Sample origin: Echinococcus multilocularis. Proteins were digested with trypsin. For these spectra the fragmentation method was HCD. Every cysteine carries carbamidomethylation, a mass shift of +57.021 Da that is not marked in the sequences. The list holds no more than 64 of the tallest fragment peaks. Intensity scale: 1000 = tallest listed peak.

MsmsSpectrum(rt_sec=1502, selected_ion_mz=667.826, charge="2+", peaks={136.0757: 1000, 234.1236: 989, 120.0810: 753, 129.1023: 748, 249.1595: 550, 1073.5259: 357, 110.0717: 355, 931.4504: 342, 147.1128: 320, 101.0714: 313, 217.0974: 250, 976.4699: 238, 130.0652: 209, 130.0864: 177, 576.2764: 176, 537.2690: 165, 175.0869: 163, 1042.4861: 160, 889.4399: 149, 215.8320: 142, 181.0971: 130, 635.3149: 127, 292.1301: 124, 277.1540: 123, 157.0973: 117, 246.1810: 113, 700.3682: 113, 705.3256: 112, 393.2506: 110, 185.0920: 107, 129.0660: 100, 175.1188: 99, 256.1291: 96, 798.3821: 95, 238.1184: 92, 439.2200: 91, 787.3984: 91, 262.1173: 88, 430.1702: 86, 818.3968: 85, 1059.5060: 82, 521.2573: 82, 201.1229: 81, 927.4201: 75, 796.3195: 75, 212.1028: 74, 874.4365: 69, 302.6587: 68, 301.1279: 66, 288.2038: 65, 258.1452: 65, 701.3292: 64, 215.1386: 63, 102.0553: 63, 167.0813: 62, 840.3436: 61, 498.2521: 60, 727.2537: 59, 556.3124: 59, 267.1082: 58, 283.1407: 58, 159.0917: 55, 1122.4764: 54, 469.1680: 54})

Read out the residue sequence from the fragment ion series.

For precursor m/z 667.826 and charge 2+: neutral mass 1333.637 Da.

Stepping through the y ions from the C-terminus, beginning from water plus a proton (19.018):
y1 147.1128: +128.0950 = K
y3 439.2200: +292.1072 = tentatively E + Y, order unknown
y4 576.2764: +137.0564 = H
y5 705.3256: +129.0492 = E
y6 818.3968: +113.0712 = L/I
y7 889.4399: +71.0431 = A
y8 976.4699: +87.0300 = S
y9 1073.5259: +97.0560 = P
Last y -> MH+ (whole peptide): 261.12 = tentatively F + N, order unknown

Stepping through the b ions from the N-terminus, beginning from a proton (1.007):
b2 262.1173: +261.1100 = tentatively F + N, order unknown
b ion 1059.5060: +797.3887 = a gap, left open
(MH+ - H2O) less the final b ion: 257.13 = tentatively A + W, or E + K, order unknown

Between the cleavages of b 1059.5060 and y 439.2200, by the precursor mass: 163.07 = Y
Between the cleavages of b 1059.5060 and y 147.1128, by the precursor mass: 129.03 = E

What the steps support is [261.1100]PSALEHYEK; they leave the rest open. L stands for leucine or isoleucine, which have the same mass.

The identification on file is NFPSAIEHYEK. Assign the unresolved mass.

NF accounts for the 261.1100 gap (calc. 261.111).
Total: 1333.630 Da calculated, 1333.637 Da from the precursor.

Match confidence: 90%
Marked peaks:
immonium E	102.0553
immonium H	110.0717
immonium F	120.0810
y1-H2O	129.1023
y1-NH3	130.0864
immonium Y	136.0757
y1	147.1128
internal PS-CO	157.0973
internal PS-H2O	167.0813
internal PS	185.0920
a2	234.1236
internal PSA-H2O	238.1184
internal PSA	256.1291
y2-H2O	258.1452
b2	262.1173
internal EH	267.1082
internal HY	301.1279
internal EHY	430.1702
y3	439.2200
internal PSAIE	498.2521
y9²⁺	537.2690
y4	576.2764
internal PSAIEH	635.3149
y5	705.3256
y6	818.3968
y7	889.4399
y8	976.4699
b9	1059.5060
y9	1073.5259